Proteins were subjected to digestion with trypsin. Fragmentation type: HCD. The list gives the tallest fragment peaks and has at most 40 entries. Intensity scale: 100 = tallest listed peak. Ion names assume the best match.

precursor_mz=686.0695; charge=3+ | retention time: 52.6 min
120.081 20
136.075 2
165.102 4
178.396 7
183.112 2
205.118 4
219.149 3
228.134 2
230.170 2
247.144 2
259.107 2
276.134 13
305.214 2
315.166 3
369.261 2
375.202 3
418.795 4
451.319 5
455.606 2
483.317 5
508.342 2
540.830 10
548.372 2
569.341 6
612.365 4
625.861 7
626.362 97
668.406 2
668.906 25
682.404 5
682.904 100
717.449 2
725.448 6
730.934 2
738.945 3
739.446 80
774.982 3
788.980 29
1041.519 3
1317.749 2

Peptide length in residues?
It contains 13 residues.

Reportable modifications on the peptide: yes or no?
Yes: a TMTpro tag on the N-terminus and a TMTpro tag on K1.

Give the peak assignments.
y2 205.118
b1(2+) 369.261
b2(2+) 418.795
b3(2+) 483.317
b4(2+) 540.830
b5(2+) 569.341
b6(2+) 626.362
b7(2+) 682.904
b8(2+) 739.446
b9(2+) 788.980
y3-H2O 315.166
b8-NH3(2+) 730.934
internal-VF-CO 219.149
internal-NI 228.134
internal-VF 247.144
internal-FQ 276.134
internal-VFQ 375.202
imm F 120.081
tag ion 305.214

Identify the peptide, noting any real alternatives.
* (tmtpro)-K(tmtpro)VEDGNILVFQVS, probability 99%